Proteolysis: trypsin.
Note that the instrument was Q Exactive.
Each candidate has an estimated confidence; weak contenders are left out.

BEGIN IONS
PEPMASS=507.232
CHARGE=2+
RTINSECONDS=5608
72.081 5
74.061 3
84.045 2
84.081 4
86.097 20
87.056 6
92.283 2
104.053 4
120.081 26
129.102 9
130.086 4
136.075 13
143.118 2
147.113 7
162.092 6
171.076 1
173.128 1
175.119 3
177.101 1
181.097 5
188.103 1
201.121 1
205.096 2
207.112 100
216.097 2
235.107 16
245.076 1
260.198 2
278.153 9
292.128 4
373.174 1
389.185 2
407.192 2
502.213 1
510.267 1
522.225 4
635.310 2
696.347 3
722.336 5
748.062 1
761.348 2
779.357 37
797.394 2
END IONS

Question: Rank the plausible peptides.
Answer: SFGSLDEMK
Conf.: 99%

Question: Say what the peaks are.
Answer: y1 at 147.113; y2 at 278.153; y3 at 407.192; y4 at 522.225; y5 at 635.310; y6 at 722.336; y7 at 779.357; b2 at 235.107; b3 at 292.128; y1-H2O at 129.102; y1-NH3 at 130.086; y3-H2O at 389.185; y7-H2O at 761.348; a2 at 207.112; int(SL-CO) at 173.128; int(FG-CO) at 177.101; int(SL) at 201.121; int(FG) at 205.096; int(DE) at 245.076; int(GSLD) at 373.174; imm E-H2O at 84.045; imm K-NH3 at 84.081; imm L/I at 86.097; imm M at 104.053; imm F at 120.081

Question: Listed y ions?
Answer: y1, y2, y3, y4, y5, y6 and y7.

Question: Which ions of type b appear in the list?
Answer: b2 and b3.

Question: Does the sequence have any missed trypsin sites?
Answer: No.